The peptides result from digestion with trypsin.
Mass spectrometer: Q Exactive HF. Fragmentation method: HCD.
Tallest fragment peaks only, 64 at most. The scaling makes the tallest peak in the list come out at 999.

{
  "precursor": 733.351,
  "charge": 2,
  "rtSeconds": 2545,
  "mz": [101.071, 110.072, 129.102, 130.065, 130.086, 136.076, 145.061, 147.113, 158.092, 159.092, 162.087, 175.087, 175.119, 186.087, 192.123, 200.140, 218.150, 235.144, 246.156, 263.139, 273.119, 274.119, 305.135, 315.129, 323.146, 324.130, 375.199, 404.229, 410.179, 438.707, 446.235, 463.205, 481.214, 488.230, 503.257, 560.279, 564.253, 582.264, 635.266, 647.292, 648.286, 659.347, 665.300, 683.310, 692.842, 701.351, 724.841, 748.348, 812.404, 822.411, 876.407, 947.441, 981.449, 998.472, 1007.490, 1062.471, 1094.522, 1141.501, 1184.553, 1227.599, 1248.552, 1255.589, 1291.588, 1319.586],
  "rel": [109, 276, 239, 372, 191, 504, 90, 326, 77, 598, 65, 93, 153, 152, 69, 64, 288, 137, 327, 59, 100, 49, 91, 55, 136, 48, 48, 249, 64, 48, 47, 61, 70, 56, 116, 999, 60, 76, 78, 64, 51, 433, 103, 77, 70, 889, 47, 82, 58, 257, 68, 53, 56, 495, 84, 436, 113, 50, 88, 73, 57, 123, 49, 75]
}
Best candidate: RMAEM[Oxidation]IQADWAK [secure]
Formula: C62H100N18O19S2; Share of listed intensity explained: 46%; Bonds covered: 8 of 11; Precursor neutral mass: 1464.687 Da; Order not fixed by the main ion series: R1-E4
Assignments: [(101.071, "Imm-Q"), (129.102, "y1-H2O+"), (130.086, "y1-NH3+"), (147.113, "y1+"), (159.092, "Imm-W"), (200.140, "y2-H2O+"), (218.150, "y2+"), (315.129, "QAD internal"), (404.229, "y3+"), (438.707, "b7++"), (488.230, "b4+"), (635.266, "b5+"), (701.351, "prec-CH4SO++"), (724.841, "prec-NH3++"), (748.348, "b6+"), (812.404, "b7-CH4SO+"), (876.407, "b7+"), (947.441, "b8+"), (998.472, "b9-CH4SO+"), (1062.471, "b9+"), (1184.553, "b10-CH4SO+"), (1248.552, "b10+"), (1255.589, "b11-CH4SO+"), (1291.588, "y11-H2O+"), (1319.586, "b11+")]